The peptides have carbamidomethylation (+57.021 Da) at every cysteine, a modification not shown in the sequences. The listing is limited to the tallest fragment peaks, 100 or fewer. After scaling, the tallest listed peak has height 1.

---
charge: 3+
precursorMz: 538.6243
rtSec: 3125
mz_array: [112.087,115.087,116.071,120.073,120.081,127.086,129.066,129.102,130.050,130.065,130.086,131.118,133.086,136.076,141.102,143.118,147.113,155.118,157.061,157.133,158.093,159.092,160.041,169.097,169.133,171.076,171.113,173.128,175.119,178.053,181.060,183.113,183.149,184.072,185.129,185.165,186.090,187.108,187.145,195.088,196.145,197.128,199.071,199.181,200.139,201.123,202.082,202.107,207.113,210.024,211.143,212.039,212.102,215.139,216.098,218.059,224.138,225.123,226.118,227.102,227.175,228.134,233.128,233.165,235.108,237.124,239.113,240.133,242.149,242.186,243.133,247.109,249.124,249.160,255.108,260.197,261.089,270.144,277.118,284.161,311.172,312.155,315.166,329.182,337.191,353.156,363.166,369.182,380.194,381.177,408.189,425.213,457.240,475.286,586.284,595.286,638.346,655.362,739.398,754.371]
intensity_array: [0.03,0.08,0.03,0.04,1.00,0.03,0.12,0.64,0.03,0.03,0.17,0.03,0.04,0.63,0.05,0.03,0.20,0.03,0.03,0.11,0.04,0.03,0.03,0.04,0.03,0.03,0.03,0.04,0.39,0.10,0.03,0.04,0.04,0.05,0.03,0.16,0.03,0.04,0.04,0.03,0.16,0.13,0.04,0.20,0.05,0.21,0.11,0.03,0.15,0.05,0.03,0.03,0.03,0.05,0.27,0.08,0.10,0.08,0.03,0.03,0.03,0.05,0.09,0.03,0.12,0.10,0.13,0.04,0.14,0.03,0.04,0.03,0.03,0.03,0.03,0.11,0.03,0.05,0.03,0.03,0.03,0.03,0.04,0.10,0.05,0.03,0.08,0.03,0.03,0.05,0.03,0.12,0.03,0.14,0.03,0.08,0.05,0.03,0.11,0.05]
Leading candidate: TNLQLASFTYSQLK, probability 99%
Modified residues: none
Elemental formula: C73H116N18O23
Theoretical neutral mass: 1612.8461 Da
Mass error: +3.1 ppm
Matched intensity: 41%
Bond coverage: 8 of 13
From protein: Vitellogenin-A1 (LOC108714181, A0A1L8GLM1)
Protein positions: 581-594
Species: Xenopus laevis
Neutral mass: 1612.851 Da
Peaks accounted for: imm F at 120.081 | y1-H2O at 129.102 | y1-NH3 at 130.086 | imm Y at 136.076 | y1 at 147.113 | b2-NH3 at 199.071 | b2 at 216.098 | y2-H2O at 242.186 | y2 at 260.197 | b3-H2O at 311.172 | b3-NH3 at 312.155 | b3 at 329.182 | b4 at 457.240 | y4 at 475.286 | y5 at 638.346 | y6 at 739.398

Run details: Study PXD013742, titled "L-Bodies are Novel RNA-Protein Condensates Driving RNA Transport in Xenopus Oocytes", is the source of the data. The sample comes from Xenopus laevis. The study isolates L-bodies, RNA-protein condensates involved in RNA localization in Xenopus oocytes, and characterizes their proteome. Cross-linked stage II oocyte lysate was separated by size-exclusion chromatography, and void-volume fraction pools were immunoprecipitated with antibodies against an hnRNP protein or Staufen, or with control IgG, for LC-MS/MS. The sample: material: oocyte lysate, cross-linked, size-exclusion void-volume fractions; time: stage II oocyte. Protease for the digest: trypsin. Measurements were performed with Q Exactive as the instrument.